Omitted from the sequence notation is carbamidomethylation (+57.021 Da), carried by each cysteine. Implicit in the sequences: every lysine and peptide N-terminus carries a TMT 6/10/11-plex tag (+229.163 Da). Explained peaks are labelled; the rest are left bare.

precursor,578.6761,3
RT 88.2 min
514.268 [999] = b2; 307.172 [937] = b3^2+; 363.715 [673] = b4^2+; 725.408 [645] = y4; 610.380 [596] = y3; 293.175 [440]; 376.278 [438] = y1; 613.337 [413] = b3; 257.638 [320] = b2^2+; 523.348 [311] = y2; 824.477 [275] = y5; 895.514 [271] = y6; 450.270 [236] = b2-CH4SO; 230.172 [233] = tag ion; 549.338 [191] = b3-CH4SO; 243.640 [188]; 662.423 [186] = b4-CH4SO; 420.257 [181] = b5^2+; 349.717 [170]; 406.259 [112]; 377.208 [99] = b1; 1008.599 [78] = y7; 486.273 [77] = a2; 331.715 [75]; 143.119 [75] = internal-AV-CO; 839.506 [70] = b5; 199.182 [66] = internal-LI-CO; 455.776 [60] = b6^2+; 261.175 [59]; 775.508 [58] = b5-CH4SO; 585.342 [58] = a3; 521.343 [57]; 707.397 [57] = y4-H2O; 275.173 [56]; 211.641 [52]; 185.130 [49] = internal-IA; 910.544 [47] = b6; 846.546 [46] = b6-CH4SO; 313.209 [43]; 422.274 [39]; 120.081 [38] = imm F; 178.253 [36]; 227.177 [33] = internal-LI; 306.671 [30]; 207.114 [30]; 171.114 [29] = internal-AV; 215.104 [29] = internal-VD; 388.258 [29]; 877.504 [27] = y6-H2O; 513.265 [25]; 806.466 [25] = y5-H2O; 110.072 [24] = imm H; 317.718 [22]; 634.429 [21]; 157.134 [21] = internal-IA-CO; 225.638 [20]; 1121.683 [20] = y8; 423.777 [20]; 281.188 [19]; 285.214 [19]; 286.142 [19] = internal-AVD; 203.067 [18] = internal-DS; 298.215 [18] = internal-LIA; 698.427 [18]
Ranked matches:
- M(ox)HVLIAVDSFK [99%]
Molecular formula: C74[13C]8H134N16[15N]2O20S; Theoretical neutral mass: 1732.9952 Da; Precursor error: +6.5 ppm; Share of listed intensity explained: 84%; Bonds covered: 10 of 10; From protein: Glycerate kinase (Dhaf_3291, B8G2F9); Position in protein: 1-11; Observed mass: 1733.006 Da

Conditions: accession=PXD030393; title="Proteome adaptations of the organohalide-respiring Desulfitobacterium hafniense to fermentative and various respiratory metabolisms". The sample comes from Desulfitobacterium hafniense DCB-2. Sample conditions: strain: DCB-2; material: cells; extract: OFF-Gel peptide fraction; fraction: 09. Digested with trypsin. Instrument: Orbitrap Fusion Lumos, HCD.